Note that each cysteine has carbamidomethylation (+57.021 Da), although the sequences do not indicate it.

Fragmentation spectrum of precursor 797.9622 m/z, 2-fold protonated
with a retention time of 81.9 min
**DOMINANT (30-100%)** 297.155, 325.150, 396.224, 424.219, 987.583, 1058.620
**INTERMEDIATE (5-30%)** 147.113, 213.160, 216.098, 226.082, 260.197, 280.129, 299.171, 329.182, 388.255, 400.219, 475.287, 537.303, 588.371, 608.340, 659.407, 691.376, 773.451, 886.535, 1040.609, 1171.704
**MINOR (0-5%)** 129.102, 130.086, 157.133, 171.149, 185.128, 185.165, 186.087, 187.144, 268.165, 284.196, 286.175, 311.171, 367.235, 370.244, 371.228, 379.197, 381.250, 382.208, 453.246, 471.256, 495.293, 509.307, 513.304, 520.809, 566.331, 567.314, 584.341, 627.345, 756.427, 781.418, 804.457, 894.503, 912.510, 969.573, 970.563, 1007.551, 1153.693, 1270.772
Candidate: (-17.03)-QNVVLATINALSQLK
P(correct): 99%
Alternatives: n/a
Modified residues: cyclisation to pyroglutamate on the N-terminus | Precursor error: +0.5 ppm | Explained intensity: 93% | Backbone bonds with an ion: 13 of 14 | Observed mass: 1593.910 Da | Order not shown by the fragments: Q1-N2
Peak labels: {"y(1) +K": 147.113, "y(2) +L": 260.197, "y(3) +Q": 388.255, "y(4) +S": 475.287, "y(5) +L": 588.371, "y(6) +A": 659.407, "y(7) +N": 773.451, "y(8) +I": 886.535, "y(9) +T": 987.583, "y(10) +A": 1058.620, "y(11) +L": 1171.704, "y(12) +V": 1270.772, "b(2) +(-17.03)-QN": 226.082, "b(3) +V": 325.150, "b(4) +V": 424.219, "b(5) +L": 537.303, "b(6) +A": 608.340, "b(10)": 1007.551, "y(1)-H2O": 129.102, "y(1)-NH3": 130.086, "y(3)-H2O": 370.244, "y(3)-NH3": 371.228, "y(7)-NH3": 756.427, "y(9)-H2O": 969.573, "y(9)-NH3": 970.563, "y(10)-H2O": 1040.609, "y(10)-H2O^2+": 520.809, "y(11)-H2O": 1153.693, "b(7)-H2O": 691.376, "b(8)-H2O": 804.457, "a(3)": 297.155, "a(4)": 396.224, "a(5)": 509.307, "internal LA-CO": 157.133, "internal LA": 185.128, "internal VL-CO": 185.165, "internal NA": 186.087, "internal VL": 213.160, "internal SQ": 216.098, "internal LAT-H2O": 268.165, "internal VLA": 284.196, "internal LAT": 286.175, "internal INA": 299.171, "internal TIN-H2O": 311.171, "internal TIN": 329.182, "internal ATIN": 400.219}

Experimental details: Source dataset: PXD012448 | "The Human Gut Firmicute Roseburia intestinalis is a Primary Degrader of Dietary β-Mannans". In terms of species, the sample is from Roseburia intestinalis L1-82. Protein cleavage by trypsin. The peptide ions were fragmented by HCD; the mass spectrometer was Q Exactive.